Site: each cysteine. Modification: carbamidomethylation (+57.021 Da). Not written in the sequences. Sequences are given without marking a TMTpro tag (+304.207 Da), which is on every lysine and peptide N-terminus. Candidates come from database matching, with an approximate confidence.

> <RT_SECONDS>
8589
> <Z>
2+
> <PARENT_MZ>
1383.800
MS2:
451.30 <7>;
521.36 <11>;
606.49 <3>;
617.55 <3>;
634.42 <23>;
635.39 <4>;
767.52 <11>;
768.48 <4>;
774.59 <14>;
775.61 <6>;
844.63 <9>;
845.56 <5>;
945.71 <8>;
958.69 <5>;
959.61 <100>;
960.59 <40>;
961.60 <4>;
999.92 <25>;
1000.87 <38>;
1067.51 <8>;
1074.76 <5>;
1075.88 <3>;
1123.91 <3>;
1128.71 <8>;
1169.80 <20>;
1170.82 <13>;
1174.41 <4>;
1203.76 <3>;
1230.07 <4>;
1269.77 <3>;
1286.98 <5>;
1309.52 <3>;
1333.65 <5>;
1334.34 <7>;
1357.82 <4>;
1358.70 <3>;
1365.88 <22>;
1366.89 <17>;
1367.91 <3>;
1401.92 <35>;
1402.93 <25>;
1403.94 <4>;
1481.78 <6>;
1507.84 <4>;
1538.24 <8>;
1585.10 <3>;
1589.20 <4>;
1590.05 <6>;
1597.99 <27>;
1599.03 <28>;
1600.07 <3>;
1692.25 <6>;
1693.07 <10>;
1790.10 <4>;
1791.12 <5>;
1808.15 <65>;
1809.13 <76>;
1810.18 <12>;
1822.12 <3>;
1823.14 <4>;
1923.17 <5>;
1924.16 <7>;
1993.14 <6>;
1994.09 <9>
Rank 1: SELPLDPLPVPTEEGNPLLK (prob. 0.99)
Chemical formula: C114[13C]14H210N24[15N]4O38
Matched intensity: 76%
Organism: Homo sapiens
Precursor neutral mass: 2765.585 Da
Order not shown by the fragments: S1-E2, P4-L5, P7-L8, P9-V10, P11-T12, G15-N16, P17-L19
Ions assigned: y1 451.30, y4 774.59, y6 945.71, y7 1074.76, y8 1203.76, y10 1401.92, y12 1597.99, y14 1808.15, y15 1923.17, y17++ 1067.51, y18++ 1123.91, b2 521.36, b3 634.42, b5 844.63, b6 959.61, b8 1169.80, b10 1365.88, b13 1693.07, b14 1822.12, b16 1993.14, y14-H2O 1790.10, y14-NH3 1791.12, a3 606.49, b3 isotope 635.39, y4 isotope 775.61, b5 isotope 845.56, b6 isotope 960.59, y7 isotope 1075.88, b8 isotope 1170.82, b10 isotope 1366.89, y10 isotope 1402.93, y12 isotope 1599.03, y14 isotope 1809.13, b14 isotope 1823.14, y15 isotope 1924.16, b16 isotope 1994.09

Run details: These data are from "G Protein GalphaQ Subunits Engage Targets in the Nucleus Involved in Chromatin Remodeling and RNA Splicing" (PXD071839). This sample is of Homo sapiens origin. Experimental condition: strain: HEK293A; material: cells; extract: streptavidin pulldown of biotinylated proteins; multiplexed conditions: Galphaq(Q209L)-TurboID, Galphaq(wild type)-TurboID, TurboID-CaaX control. The peptides come from proteins digested with trypsin. Instrument: Orbitrap Fusion (fragmentation by CID). Fragment masses are of low resolution, good to about 0.5 m/z.